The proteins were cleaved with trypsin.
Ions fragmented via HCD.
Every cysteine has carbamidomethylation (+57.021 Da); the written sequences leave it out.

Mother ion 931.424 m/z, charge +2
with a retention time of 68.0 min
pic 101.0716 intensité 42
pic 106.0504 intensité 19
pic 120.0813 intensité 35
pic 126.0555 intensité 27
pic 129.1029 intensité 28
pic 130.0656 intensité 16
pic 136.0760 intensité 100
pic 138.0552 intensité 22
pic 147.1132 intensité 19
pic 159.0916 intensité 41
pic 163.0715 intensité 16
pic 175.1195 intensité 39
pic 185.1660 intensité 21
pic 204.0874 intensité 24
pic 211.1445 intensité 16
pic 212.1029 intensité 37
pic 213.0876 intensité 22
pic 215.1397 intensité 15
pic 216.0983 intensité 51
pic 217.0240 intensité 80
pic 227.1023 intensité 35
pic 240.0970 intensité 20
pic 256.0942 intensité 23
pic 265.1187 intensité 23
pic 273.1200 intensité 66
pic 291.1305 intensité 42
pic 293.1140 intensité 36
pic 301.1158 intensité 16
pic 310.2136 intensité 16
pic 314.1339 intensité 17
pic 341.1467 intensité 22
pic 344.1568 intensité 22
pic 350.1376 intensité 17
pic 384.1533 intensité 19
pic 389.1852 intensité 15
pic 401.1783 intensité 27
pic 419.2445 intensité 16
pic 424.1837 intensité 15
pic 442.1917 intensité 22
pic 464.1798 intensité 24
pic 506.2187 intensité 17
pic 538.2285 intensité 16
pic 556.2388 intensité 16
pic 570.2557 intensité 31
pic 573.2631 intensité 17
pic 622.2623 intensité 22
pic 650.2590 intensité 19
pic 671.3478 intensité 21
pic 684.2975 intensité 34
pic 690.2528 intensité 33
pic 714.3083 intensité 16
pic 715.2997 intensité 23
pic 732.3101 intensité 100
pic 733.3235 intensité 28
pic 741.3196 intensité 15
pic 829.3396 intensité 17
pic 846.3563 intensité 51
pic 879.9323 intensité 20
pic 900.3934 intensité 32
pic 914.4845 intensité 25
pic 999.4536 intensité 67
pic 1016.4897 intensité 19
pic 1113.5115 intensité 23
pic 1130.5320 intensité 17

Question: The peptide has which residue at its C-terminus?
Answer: It is serine (S).

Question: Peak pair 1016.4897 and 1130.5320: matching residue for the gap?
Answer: The gap comes to 114.0423. The residue that fits is asparagine (N), residue mass 114.0429.

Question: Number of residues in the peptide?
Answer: Residue count: 17.

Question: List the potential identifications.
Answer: {"YEGNWGPLVNPESQQGS": "secure"}

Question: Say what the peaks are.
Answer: 106.0504 -> y1, 163.0715 -> y2, 291.1305 -> y3, 506.2187 -> y5, 732.3101 -> y7, 846.3563 -> y8, 293.1140 -> b2, 350.1376 -> b3, 464.1798 -> b4, 650.2590 -> b5, 1016.4897 -> b9, 1130.5320 -> b10, 273.1200 -> y3-H2O, 401.1783 -> y4-H2O, 714.3083 -> y7-H2O, 715.2997 -> y7-NH3, 829.3396 -> y8-NH3, 690.2528 -> b6-NH3, 900.3934 -> b8-NH3, 999.4536 -> b9-NH3, 1113.5115 -> b10-NH3, 265.1187 -> a2, 622.2623 -> a5, 211.1445 -> PL internal, 212.1029 -> NP internal, 216.0983 -> SQ internal, 227.1023 -> PE internal, 301.1158 -> EGN internal, 310.2136 -> PLV internal, 314.1339 -> PES internal, 341.1467 -> NPE internal, 344.1568 -> SQQ internal, 442.1917 -> PESQ internal, 570.2557 -> PESQQ internal, 101.0716 -> immonium Q, 136.0760 -> immonium Y, 159.0916 -> immonium W